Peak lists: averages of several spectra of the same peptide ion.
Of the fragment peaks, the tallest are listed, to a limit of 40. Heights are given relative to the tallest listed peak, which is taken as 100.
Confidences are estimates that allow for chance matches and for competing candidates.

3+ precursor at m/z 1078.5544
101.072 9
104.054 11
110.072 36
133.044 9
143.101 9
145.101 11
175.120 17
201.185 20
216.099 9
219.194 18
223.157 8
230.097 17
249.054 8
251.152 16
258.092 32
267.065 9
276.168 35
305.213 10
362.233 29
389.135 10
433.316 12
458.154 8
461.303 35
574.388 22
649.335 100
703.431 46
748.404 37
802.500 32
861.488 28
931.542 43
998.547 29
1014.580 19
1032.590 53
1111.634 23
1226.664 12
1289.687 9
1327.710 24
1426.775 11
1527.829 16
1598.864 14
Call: [+304.2054]-GVLEVETPC[+57.0215]MSQATVTDIHLVPFETR
Match confidence: very high
Modified residues: an iTRAQ 8-plex tag on the N-terminus and carbamidomethylation on C9 | Source protein: Elongation factor P--(R)-beta-lysine ligase (epmA, P0A8N7) | Residues: 34-59 | Protein's organism: Escherichia coli | Stretches of unproven order: P8-C9, M10-Q12, P22-E24
Assigned peaks: 175.120 y1, 276.168 y2, 649.335 y5, 748.404 y6, 861.488 y7, 998.547 y8, 1111.634 y9, 1226.664 y10, 1327.710 y11, 1426.775 y12, 1527.829 y13, 1598.864 y14, 362.233 b1, 461.303 b2, 574.388 b3, 703.431 b4, 802.500 b5, 931.542 b6, 1032.590 b7, 1289.687 b9, 1014.580 b7-H2O, 433.316 a2, 216.099 internal SQ, 223.157 internal IH-CO, 230.097 internal PC[+57.0215]-CO, 251.152 internal IH, 258.092 internal PC[+57.0215], 389.135 internal PC[+57.0215]M, 101.072 Q immonium, 104.054 M immonium, 110.072 H immonium, 133.044 C(cam) immonium, 305.213 whole tag

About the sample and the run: Sample from Escherichia coli. Fragmentation = HCD.